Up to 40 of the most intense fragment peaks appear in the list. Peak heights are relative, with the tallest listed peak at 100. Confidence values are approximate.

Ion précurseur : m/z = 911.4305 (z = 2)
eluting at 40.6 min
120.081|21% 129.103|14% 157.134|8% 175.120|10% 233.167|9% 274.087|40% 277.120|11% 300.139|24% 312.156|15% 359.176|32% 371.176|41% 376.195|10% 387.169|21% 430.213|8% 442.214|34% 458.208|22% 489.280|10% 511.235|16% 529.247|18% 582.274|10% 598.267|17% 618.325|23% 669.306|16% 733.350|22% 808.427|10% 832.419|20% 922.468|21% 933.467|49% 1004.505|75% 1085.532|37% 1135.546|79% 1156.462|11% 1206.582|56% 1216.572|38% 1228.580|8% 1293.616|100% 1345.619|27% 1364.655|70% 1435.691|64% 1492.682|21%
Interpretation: ESIFEMYNEEYVIR - 50%; alternatively ESIFEMYNEEYVLR - 50%
Matched peaks (first sequence):
120.081|21%[imm. F] 129.103|14%[?] 157.134|8%[?] 175.120|10%[y1] 233.167|9%[?] 274.087|40%[?] 277.120|11%[?] 300.139|24%[?] 312.156|15%[b3-18] 359.176|32%[?] 371.176|41%[?] 376.195|10%[?] 387.169|21%[?] 430.213|8%[?] 442.214|34%[?] 458.208|22%[?] 489.280|10%[?] 511.235|16%[?] 529.247|18%[?] 582.274|10%[?] 598.267|17%[?] 618.325|23%[?] 669.306|16%[?] 733.350|22%[?] 808.427|10%[y6] 832.419|20%[?] 922.468|21%[y7] 933.467|49%[?] 1004.505|75%[?] 1085.532|37%[y8] 1135.546|79%[?] 1156.462|11%[?] 1206.582|56%[?] 1216.572|38%[y9] 1228.580|8%[?] 1293.616|100%[?] 1345.619|27%[y10] 1364.655|70%[?] 1435.691|64%[?] 1492.682|21%[y11]

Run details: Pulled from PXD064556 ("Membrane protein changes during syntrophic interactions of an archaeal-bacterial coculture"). Species in the dataset: Nitratidesulfovibrio vulgaris str. Hildenborough and Methanococcus maripaludis S2. Experimental condition: material: whole cells; medium: CCMA medium, anaerobic, 37 °C; time: stationary phase. Proteins were subjected to digestion with trypsin. How were the spectra acquired? On Orbitrap Exploris 480, using HCD.